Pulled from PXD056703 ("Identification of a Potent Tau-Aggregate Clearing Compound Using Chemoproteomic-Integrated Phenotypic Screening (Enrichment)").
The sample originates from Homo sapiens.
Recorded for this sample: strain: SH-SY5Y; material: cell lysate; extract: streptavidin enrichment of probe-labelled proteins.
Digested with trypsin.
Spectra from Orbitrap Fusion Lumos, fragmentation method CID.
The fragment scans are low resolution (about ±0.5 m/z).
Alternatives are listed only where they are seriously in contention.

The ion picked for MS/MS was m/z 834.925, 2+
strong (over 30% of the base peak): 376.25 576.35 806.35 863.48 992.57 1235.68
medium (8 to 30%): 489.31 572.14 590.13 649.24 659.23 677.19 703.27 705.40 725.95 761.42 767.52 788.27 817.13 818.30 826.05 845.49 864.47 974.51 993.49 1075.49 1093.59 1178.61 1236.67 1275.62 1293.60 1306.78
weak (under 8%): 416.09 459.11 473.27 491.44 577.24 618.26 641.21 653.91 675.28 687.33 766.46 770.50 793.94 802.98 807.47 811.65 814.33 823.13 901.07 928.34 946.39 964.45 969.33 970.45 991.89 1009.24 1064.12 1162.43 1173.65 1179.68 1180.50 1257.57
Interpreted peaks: y1 (376.25) | y2 (489.31) | y3 (576.35) | y4 (705.40) | y6 (863.48) | y7 (992.57) | y8 (1178.61) | y8²⁺ (590.13) | y9 (1235.68) | y9²⁺ (618.26) | y10 (1306.78) | y10²⁺ (653.91) | y12²⁺ (725.95) | y13²⁺ (761.42) | b7 (677.19) | b8 (806.35) | b10 (964.45) | b11 (1093.59) | b12 (1180.50) | b13 (1293.60) | y4-H2O (687.33) | y6-H2O (845.49) | y7-H2O (974.51) | b5-H2O (416.09) | b6-H2O (473.27) | b7-H2O (659.23) | b8-H2O (788.27) | b10-H2O (946.39) | b11-H2O (1075.49) | b12-H2O (1162.43) | b13-H2O (1275.62) | precursor-H2O²⁺ (826.05) | y3+i (577.24) | b8+i (807.47) | y6+i (864.47) | y7+i (993.49) | y8+i (1179.68) | y9+i (1236.67)
Best match: FAGSAGWEGTESLK[TMT6plex] (prob. 99%)
Modified residues: a TMT 6/10/11-plex tag on K14; Elemental formula: C72[13C]4H114N17[15N]O24; Explained intensity: 76%; Protein match: Protein Red (IK, Q13123); Residues: 414-427; Neutral mass: 1667.835 Da